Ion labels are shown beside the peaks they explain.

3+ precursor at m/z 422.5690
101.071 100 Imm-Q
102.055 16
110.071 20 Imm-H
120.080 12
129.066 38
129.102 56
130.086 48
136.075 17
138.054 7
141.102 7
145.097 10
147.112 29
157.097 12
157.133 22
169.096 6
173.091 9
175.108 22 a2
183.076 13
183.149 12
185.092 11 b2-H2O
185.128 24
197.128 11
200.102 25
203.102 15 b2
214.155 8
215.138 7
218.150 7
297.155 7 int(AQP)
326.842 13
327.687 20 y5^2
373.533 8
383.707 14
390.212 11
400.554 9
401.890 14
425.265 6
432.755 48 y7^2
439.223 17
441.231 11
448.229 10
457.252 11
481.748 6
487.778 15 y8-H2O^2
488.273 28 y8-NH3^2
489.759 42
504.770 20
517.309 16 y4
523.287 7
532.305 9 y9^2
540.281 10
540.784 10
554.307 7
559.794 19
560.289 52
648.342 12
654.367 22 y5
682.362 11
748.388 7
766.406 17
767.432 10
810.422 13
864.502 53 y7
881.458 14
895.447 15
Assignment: TTAQPIHQITR (99%)
Modified residues: none | Chemical formula: C54H92N18O17 | Monoisotopic mass: 1264.6888 Da | Precursor mass error: -2.9 ppm | Share of listed intensity explained: 33% | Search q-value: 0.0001 | Precursor neutral mass: 1264.685 Da

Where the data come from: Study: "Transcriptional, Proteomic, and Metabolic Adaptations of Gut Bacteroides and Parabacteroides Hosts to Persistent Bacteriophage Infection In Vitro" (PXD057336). Digestion was done with trypsin. Instrument and fragmentation method: Orbitrap Exploris 480, HCD.